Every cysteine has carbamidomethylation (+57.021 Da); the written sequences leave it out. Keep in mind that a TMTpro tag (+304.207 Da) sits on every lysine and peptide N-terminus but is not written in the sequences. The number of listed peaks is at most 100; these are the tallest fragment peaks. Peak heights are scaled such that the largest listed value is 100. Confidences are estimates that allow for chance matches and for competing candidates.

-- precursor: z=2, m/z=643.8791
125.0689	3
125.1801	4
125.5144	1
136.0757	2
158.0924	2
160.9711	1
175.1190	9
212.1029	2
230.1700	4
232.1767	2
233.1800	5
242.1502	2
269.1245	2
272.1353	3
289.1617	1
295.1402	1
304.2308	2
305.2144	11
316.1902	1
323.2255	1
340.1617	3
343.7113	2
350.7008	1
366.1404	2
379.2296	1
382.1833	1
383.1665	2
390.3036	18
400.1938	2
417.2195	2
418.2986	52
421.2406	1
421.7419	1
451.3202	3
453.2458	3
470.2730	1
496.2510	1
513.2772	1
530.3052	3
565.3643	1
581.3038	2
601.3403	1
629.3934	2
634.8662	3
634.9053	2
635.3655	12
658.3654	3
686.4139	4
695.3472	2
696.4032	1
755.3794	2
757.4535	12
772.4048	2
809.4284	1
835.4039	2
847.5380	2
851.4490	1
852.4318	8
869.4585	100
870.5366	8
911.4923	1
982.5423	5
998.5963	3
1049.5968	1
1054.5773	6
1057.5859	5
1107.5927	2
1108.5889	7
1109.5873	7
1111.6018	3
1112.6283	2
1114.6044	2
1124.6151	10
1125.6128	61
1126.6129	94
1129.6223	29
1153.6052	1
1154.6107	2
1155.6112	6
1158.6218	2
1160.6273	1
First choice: LPNGALQNR (99%)
PTMs: only the fixed ones; Formula: C49[13C]7H96N16[15N]2O16; Calculated mass: 1285.7427 Da; Cleavages seen: 8 of 8; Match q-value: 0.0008; Taxon: Mus musculus; Observed mass: 1285.744 Da; Residues whose order the peaks leave open: none
What each peak is: 869.46 [y(8)]; 418.30 [b(1)]; 390.30 [a(1)]; 635.37 [prec-NH3^2+]; 757.45 [b(5)]; 305.21 [whole tag]; 175.12 [y(1)]; 870.54 [b(6)]; 852.43 [y(8)-NH3]; 686.41 [b(4)]; 272.14 [y(2)-NH3]; 340.16 [int(PNGA)]; 530.31 [y(4)]; 658.37 [y(6)]; 453.25 [int(PNGAL)]; 998.60 [b(7)]; 1112.63 [b(8)]; 158.09 [y(1)-NH3]; 629.39 [b(3)]; 417.22 [y(3)]; 269.12 [int(PNG)]; 755.38 [y(7)-NH3]; 400.19 [y(3)-NH3]; 212.10 [int(PN)]; 581.30 [int(PNGALQ)]; 242.15 [int(LQ)]; 772.40 [y(7)]; 513.28 [y(4)-NH3]; 601.34 [y(5)]; 289.16 [y(2)]

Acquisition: Species sampled: Mus musculus. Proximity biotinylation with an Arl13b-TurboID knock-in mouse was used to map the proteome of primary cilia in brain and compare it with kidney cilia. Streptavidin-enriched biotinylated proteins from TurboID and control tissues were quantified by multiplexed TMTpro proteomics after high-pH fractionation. Sample details: extract: streptavidin-enriched biotinylated proteins; fraction: fraction 8. Protein digestion was performed with trypsin. These are HCD spectra.